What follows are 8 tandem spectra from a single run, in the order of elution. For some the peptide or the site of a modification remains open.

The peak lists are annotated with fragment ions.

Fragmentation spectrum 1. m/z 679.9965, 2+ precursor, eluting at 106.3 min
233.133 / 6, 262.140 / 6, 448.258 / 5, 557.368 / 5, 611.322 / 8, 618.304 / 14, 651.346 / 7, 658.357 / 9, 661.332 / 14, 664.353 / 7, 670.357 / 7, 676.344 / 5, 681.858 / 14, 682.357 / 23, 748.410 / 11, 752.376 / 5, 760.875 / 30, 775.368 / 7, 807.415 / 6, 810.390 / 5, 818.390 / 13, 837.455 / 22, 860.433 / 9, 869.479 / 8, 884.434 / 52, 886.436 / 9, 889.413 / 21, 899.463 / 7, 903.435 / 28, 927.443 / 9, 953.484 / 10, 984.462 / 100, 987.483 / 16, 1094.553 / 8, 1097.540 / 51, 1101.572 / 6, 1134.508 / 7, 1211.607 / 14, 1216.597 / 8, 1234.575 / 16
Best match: no confident match

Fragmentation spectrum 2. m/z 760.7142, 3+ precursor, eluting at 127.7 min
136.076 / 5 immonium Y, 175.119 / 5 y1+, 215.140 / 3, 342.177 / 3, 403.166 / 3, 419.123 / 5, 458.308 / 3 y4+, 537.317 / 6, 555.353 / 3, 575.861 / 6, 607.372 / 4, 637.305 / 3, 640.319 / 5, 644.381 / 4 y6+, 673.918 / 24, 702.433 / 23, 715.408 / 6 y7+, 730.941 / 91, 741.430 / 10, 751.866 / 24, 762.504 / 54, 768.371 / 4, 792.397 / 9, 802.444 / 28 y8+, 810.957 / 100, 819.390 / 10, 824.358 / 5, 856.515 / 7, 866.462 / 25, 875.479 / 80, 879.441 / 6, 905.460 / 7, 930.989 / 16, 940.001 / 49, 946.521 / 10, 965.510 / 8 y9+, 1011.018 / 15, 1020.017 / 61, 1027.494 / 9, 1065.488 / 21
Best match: LYALQHC(cam)AAASEYSAADALVR
Probability correct: 70%

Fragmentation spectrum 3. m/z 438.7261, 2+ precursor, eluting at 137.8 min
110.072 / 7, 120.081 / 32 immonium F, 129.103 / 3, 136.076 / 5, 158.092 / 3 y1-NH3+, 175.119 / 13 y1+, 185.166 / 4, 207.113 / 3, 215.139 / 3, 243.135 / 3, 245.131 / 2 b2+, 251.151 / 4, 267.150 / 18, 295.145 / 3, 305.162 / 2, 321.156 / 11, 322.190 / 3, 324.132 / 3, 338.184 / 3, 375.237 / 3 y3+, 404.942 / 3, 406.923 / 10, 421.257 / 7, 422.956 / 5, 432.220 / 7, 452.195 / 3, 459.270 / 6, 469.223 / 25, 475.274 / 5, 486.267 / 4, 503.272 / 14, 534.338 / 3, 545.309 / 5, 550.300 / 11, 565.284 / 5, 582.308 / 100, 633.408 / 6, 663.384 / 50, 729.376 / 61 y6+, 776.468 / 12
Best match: FPPC(cam)LSR
Probability correct: 40%

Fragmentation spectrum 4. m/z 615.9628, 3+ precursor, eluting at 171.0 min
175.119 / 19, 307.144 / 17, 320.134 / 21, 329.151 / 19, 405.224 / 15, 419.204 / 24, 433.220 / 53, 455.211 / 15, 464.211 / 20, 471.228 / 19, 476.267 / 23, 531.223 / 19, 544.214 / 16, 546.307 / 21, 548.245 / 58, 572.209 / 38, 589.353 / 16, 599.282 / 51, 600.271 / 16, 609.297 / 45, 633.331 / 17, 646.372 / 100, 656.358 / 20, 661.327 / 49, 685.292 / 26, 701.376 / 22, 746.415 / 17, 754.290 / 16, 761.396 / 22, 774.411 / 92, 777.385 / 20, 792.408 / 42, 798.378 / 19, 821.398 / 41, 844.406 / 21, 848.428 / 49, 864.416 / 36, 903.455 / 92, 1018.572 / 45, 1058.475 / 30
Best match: not identified

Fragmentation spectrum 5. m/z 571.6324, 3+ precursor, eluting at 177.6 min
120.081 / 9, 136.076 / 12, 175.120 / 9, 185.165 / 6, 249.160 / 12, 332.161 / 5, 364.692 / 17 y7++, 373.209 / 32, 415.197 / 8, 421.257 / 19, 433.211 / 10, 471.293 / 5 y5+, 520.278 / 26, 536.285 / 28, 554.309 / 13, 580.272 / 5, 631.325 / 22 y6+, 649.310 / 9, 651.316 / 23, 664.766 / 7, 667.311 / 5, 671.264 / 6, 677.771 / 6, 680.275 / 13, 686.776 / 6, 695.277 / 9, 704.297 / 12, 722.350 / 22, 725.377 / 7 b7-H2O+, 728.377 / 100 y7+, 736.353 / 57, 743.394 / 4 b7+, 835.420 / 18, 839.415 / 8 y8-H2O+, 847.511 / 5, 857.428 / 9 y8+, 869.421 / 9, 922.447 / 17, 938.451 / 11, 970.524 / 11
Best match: VSLNLSELEPC(cam)VAGPK
Probability correct: 80%
Looks chimeric with: VLPAYTFSVSEFPEK (3+), giving 373.209 y3+, 520.278 y4+, 736.353 y6+, 835.420 y7+, 922.447 y8+

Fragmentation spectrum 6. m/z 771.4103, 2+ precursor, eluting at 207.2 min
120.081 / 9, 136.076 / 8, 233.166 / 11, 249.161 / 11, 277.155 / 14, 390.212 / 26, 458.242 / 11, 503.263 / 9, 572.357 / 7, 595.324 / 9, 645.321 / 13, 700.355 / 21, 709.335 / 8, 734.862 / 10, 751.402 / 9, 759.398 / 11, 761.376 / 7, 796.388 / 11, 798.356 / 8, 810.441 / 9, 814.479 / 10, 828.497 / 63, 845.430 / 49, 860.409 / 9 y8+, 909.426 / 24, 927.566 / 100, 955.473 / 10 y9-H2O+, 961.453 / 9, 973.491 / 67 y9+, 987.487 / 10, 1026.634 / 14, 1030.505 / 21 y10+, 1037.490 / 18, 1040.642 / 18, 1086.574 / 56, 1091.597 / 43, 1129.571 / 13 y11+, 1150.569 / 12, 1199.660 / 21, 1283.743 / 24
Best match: GLEIVGLEELGADAR
Probability correct: 45%
Close rivals: C(cam)PEQVLIEAVGGIR via the M+1 peak (confidence 20%)

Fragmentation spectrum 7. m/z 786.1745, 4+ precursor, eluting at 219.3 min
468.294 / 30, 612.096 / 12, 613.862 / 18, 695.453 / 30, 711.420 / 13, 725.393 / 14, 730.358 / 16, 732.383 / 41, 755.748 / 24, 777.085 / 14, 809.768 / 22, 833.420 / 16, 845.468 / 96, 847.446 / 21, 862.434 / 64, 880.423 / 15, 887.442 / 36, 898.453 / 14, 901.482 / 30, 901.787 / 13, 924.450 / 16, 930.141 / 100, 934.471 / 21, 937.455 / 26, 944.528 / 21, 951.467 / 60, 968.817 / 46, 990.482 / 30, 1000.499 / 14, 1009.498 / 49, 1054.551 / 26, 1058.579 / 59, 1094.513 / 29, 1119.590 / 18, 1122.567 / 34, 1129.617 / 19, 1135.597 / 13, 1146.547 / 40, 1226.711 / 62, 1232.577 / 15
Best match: no reliable match

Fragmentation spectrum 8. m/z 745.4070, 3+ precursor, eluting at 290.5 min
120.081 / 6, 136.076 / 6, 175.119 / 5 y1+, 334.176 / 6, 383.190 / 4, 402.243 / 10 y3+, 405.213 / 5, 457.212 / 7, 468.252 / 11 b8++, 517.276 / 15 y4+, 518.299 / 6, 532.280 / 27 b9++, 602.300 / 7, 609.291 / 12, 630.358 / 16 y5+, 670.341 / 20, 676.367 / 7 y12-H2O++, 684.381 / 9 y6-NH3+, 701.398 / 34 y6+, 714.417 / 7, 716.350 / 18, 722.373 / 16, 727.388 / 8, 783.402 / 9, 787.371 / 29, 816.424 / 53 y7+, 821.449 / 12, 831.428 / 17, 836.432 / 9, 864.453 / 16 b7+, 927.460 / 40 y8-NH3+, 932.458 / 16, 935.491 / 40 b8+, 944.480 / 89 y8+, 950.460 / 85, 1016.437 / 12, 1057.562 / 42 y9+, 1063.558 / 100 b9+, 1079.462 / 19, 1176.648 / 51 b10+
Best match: KLHDQELAQLLQDALDINR via the M+1 peak
Probability correct: 90%

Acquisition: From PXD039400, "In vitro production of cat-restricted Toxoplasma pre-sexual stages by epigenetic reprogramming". The study's record names Homo sapiens and Toxoplasma gondii RH. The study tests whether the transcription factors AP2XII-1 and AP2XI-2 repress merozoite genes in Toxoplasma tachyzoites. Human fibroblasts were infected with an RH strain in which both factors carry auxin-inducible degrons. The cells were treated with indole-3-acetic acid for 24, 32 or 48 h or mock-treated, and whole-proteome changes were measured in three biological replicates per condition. Sample details: strain: RH AP2XII-1 mAID / AP2XI-2 mAID; material: infected human foreskin fibroblast cells; genotype: AP2XII-1 and AP2XI-2 conditional double knockdown (auxin-inducible degron); treatment: indole-3-acetic acid (AP2 depletion); time: 48 h; medium: DMEM with 10% fetal bovine serum. Digestion enzyme: trypsin. Acquired on Q Exactive HF.